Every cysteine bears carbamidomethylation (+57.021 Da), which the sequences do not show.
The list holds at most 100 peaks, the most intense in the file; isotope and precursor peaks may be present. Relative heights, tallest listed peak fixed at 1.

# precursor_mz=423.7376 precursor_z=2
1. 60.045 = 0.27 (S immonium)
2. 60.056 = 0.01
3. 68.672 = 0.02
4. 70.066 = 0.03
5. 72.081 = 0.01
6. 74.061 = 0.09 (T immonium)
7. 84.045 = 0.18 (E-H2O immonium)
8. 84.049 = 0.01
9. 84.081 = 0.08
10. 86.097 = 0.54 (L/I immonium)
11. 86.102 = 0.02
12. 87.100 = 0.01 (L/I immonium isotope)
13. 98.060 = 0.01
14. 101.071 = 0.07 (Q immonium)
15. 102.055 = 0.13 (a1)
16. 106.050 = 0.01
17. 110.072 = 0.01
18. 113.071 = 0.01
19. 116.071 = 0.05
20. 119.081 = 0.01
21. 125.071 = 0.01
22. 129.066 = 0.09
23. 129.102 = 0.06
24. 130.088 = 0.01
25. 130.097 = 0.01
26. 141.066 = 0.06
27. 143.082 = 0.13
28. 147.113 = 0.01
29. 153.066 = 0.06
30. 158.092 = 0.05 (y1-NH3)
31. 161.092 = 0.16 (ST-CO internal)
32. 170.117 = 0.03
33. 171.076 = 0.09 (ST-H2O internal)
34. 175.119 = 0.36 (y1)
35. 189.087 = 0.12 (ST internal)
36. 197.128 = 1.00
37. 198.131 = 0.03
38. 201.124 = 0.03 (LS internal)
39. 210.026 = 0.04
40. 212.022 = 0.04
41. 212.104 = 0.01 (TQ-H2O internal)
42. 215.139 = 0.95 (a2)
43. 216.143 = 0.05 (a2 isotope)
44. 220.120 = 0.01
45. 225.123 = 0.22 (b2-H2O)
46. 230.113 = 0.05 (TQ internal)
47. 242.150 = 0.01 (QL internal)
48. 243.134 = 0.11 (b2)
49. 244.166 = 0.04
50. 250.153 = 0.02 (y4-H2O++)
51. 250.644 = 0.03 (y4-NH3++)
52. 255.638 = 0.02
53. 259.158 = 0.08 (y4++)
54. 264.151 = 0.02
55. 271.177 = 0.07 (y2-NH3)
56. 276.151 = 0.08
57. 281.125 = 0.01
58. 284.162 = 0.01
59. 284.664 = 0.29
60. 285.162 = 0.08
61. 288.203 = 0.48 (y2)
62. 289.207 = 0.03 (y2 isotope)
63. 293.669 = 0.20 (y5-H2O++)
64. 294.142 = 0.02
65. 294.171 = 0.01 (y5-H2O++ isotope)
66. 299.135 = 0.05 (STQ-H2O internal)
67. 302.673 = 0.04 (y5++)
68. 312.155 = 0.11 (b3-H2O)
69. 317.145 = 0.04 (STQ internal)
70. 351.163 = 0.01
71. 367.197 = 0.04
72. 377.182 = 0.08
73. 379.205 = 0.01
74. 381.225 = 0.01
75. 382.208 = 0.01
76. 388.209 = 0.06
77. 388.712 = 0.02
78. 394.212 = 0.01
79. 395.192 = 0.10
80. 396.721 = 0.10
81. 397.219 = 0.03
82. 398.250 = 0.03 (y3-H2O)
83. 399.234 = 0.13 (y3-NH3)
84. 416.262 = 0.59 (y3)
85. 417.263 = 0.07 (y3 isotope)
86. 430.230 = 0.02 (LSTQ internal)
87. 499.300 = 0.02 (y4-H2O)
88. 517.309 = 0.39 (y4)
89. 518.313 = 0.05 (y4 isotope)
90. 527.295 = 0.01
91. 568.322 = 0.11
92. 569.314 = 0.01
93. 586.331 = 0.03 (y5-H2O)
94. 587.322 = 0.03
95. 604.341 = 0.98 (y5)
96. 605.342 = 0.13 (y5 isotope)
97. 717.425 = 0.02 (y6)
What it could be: {"ELSTQLR": "very high"}
Intensity explained: 70%; Cleavages seen: 6 of 6

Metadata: Sample origin: Arabidopsis thaliana. Digestion protease: trypsin. These spectra were measured on Q Exactive.